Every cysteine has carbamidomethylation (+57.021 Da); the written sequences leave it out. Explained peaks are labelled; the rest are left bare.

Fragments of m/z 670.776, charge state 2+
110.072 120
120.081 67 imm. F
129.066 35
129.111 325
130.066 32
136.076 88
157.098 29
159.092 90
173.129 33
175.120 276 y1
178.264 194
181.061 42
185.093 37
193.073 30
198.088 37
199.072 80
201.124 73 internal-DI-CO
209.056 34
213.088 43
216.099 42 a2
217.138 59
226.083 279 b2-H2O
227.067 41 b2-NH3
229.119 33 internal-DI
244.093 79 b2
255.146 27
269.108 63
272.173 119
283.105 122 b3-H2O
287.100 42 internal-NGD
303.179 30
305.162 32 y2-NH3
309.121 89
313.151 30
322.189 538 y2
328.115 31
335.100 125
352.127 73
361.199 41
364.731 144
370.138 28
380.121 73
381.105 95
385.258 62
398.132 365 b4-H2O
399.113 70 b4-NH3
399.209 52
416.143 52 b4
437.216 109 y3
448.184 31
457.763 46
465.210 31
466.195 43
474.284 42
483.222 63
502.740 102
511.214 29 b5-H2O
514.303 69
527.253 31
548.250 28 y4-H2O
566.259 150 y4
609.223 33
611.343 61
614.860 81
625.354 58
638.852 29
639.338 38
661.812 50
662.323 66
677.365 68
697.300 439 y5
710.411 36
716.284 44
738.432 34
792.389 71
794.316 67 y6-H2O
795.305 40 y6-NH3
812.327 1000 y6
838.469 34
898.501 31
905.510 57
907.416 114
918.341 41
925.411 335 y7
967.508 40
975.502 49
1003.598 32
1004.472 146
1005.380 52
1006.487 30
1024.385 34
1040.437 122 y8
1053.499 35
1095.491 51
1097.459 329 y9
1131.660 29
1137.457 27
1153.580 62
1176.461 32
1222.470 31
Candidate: ENGDIDMEDFR (confidence 99%)
Modified residues: none
Matched intensity: 52%
Cleavages seen: 9 of 10
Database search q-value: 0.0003
Protein's organism: Rhizobium etli

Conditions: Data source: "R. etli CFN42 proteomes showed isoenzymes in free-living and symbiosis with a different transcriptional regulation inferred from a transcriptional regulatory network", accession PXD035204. The sample material stems from Rhizobium etli CFN 42. Conditions of this sample: strain: CFN42; material: bacteroids from root nodules; setting: symbiosis with Phaseolus vulgaris; time: 18 days post-inoculation. The proteins had been digested by trypsin. Instrument and fragmentation method: LTQ, HCD.